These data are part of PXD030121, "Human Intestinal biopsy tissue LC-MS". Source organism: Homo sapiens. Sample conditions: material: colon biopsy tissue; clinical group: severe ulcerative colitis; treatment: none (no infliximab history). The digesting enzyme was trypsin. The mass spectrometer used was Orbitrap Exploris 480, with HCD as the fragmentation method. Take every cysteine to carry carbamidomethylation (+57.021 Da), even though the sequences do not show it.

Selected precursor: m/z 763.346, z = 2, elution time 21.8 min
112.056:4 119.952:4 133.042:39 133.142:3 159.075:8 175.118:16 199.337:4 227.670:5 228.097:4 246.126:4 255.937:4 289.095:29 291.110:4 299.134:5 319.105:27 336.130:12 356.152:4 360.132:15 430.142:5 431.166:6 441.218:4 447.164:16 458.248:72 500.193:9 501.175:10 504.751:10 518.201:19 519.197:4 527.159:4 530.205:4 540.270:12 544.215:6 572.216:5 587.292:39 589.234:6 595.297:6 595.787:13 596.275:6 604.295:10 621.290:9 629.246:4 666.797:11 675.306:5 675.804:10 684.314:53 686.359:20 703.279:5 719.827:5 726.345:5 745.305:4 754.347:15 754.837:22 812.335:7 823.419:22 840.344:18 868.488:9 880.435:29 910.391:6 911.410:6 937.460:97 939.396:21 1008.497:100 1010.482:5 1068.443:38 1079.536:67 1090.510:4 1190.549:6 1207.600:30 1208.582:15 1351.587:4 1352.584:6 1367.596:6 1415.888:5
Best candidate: SACQAAGGHVEPWR
Confidence in the match: 0.99
Modified residues: only the fixed ones | Calculated monoisotopic mass: 1524.6892 Da | Matched intensity: 85% | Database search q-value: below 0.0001 | Organism: Homo sapiens | Measured neutral mass: 1524.677 Da | Cleavage: one end was not made by the enzyme | Order not shown by the fragments: P12-W13
Assigned peaks: 133.04 (imm. C(cam)); 159.08 (b2); 175.12 (y1); 289.10 (CQ internal); 291.11 (a3); 319.11 (b3); 360.13 (ACQ internal); 430.14 (b4-NH3); 431.17 (ACQA internal); 441.22 (y3-NH3); 447.16 (b4); 458.25 (y3); 500.19 (b5-H2O); 501.18 (b5-NH3); 504.75 (y9^2+); 518.20 (b5); 540.27 (y10^2+); 572.22 (b6-NH3); 587.29 (y4); 589.23 (b6); 595.30 (y11-H2O^2+); 595.79 (y11-NH3^2+); 604.30 (y11^2+); 675.31 (y12-H2O^2+); 675.80 (y12-NH3^2+); 684.31 (y12^2+); 686.36 (y5); 703.28 (b8); 719.83 (y13^2+); 754.35 (parent-H2O^2+); 754.84 (parent-NH3^2+); 823.42 (y6); 840.34 (b9); 880.44 (y7); 911.41 (a10); 937.46 (y8); 939.40 (b10); 1008.50 (y9); 1068.44 (b11); 1079.54 (y10); 1190.55 (y11-NH3); 1207.60 (y11); 1351.59 (b13); 1352.58 (b13 iso1)